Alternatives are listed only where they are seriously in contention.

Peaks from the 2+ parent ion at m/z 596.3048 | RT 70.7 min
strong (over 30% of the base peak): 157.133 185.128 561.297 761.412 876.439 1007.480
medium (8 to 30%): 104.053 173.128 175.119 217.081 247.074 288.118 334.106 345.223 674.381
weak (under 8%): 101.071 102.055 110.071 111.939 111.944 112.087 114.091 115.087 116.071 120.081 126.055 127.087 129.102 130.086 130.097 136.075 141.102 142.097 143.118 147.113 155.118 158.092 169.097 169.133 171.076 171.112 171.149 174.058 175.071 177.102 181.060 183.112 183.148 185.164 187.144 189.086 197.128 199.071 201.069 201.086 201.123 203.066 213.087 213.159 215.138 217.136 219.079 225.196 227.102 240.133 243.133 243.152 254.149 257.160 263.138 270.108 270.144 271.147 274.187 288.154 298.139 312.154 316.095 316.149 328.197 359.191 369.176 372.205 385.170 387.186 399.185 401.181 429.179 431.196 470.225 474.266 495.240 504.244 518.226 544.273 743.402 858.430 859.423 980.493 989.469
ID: AIMDSLSEAVR [0.99]
Elemental formula: C49H86N14O18S | Calculated monoisotopic mass: 1190.5965 Da | Precursor error: -1.2 ppm | Explained intensity: 82%
Ion assignments:
157.133,a2
1007.480,y9
876.439,y8
761.412,y7
185.128,b2
561.297,y5
175.119,y1
104.053,immonium M
247.074,int MD
345.223,y3
674.381,y6
173.128,int SL-CO
288.118,int SEA
217.081,int SE
334.106,int MDS
474.266,y4
316.095,int MDS-H2O
158.092,y1-NH3
143.118,int AV-CO
257.160,y2-NH3
201.123,int SL
203.066,int DS
219.079,int MD-CO
298.139,int DSL-H2O
504.244,y9^2
858.430,y8-H2O
274.187,y2
270.144,int SLS-H2O
989.469,y9-H2O
328.197,y3-NH3
171.112,int AV
189.086,int SE-CO
387.186,int SEAV
743.402,y7-H2O
270.108,int SEA-H2O
199.071,int SE-H2O
102.055,immonium E
201.086,int EA
183.112,int SL-H2O
112.087,immonium R-NH3
288.154,int SLS
495.240,y9-H2O^2
518.226,b5
175.071,int DS-CO
431.196,b4
316.149,int DSL
544.273,y5-NH3
372.205,y7-H2O^2

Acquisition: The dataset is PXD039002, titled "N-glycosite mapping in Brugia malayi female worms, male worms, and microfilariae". This one is from Brugia malayi. Conditions of this sample: material: microfilariae; time: microfilariae; treatment: PNGase F deglycosylation in 18O water; extract: total tryptic peptides (no enrichment). Protein digestion was performed with trypsin. MS2 spectra: HCD, acquired on Q Exactive.